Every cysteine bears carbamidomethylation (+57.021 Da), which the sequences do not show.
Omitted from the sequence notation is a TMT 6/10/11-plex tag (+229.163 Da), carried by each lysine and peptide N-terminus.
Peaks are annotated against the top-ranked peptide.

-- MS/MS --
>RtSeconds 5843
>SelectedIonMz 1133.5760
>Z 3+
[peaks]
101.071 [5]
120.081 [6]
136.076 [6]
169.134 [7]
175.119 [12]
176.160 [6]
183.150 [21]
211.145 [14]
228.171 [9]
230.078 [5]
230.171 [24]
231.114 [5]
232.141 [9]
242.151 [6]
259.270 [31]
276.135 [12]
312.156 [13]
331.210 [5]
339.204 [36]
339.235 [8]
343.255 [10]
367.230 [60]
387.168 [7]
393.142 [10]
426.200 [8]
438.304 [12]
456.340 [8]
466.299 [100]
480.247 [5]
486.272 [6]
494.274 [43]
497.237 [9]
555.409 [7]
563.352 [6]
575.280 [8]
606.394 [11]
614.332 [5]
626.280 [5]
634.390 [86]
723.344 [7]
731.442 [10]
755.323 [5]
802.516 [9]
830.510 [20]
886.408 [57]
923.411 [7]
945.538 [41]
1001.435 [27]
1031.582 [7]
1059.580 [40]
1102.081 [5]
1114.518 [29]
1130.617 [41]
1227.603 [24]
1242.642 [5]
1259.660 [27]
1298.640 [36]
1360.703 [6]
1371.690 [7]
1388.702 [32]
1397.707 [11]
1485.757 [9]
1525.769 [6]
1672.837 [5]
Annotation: y1 = 175.119; y2 = 232.141; y3 = 331.210; y4 = 494.274; y6 = 723.344; y7 = 886.408; y8 = 1001.435; y9 = 1114.518; y10 = 1227.603; y11 = 1298.640; y12 = 1397.707; y13 = 1525.769; y14 = 1672.837; b1 = 367.230; b2 = 466.299; b3 = 563.352; b4 = 634.390; b5 = 731.442; b6 = 830.510; b7 = 945.538; b8 = 1059.580; b9 = 1130.617; b10 = 1259.660; b11 = 1388.702; b12 = 1485.757; b10-NH3 = 1242.642; a1 = 339.235; a2 = 438.304; a4 = 606.394; a6 = 802.516; a8 = 1031.582; a11 = 1360.703; PL-CO internal = 183.150; PL internal = 211.145; DN internal = 230.078; LQ internal = 242.151; QF internal = 276.135; PVD internal = 312.156; PLQ internal = 339.204; DYN internal = 393.142; PVDN internal = 426.200; PAPVD internal = 480.247; PLQF internal = 486.272; PVDNA internal = 497.237; PLQFQ internal = 614.332; PVDNAE internal = 626.280; immonium Q = 101.071; immonium F = 120.081; immonium Y = 136.076; tag ion = 230.171
Rank 1: HVPAPVDNAEEPLQFQVALLDYNDYVGR
Certainty: 0.99
Mods: only the fixed ones; Bond coverage: 25 of 27; Protein: Large ribosomal subunit assembly factor BipA (bipA, O07631); Position in protein: 195-222; Taxon: Bacillus subtilis; Precursor neutral mass: 3397.706 Da

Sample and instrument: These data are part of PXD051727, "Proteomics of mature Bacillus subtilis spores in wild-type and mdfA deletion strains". Organism of origin: Bacillus subtilis PY79. Experimental condition: strain: PY79; material: mature spores; extract: high pH reversed-phase peptide fraction; fraction: 3. Enzyme: trypsin. Run on Orbitrap Fusion.